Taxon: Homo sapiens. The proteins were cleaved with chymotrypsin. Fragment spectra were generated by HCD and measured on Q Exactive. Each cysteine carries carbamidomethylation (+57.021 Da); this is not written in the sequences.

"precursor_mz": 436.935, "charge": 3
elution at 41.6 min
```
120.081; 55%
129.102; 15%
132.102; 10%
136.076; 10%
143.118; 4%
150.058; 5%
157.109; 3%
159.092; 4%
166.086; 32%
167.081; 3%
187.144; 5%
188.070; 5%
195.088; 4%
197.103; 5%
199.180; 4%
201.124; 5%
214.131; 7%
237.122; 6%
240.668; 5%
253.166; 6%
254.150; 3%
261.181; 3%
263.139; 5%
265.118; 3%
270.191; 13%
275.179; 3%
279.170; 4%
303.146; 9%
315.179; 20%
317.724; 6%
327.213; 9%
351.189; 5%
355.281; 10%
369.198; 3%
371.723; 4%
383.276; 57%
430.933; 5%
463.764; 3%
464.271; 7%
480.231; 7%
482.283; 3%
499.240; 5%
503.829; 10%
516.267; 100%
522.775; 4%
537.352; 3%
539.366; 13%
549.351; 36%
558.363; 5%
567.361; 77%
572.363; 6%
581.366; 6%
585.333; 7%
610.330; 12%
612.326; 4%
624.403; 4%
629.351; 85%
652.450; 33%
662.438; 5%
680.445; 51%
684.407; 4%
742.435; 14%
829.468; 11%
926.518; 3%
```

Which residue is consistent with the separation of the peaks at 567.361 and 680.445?
gap=113.084; residue=leucine or isoleucine (L/I); residue mass=113.084

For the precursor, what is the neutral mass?
The calculation (m/z − 1.00728) × 3 returns 1307.783 Da.

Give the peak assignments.
166.086 [y1]; 303.146 [y2]; 516.267 [y4]; 629.351 [y5]; 315.179 [y5^2]; 742.435 [y6]; 371.723 [y6^2]; 829.468 [y7]; 926.518 [y8]; 463.764 [y8^2]; 270.191 [b2]; 383.276 [b3]; 240.668 [b4^2]; 567.361 [b5]; 680.445 [b6]; 503.829 [b9^2]; 572.363 [b10^2]; 499.240 [y4-NH3]; 612.326 [y5-NH3]; 253.166 [b2-NH3]; 549.351 [b5-H2O]; 275.179 [b5-H2O^2]; 662.438 [b6-H2O]; 355.281 [a3]; 539.366 [a5]; 652.450 [a6]; 430.933 [precursor-H2O^3]; 201.124 [internal SL]; 214.131 [internal GR]; 327.213 [internal IGR]; 351.189 [internal GRH]; 464.271 [internal IGRH]; 120.081 [immonium F]

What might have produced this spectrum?
  RLLPSLIGRHF: confident, 99%

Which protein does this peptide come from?
Ribosomal L1 domain-containing protein 1 (RSL1D1, O76021), residues 163 to 173.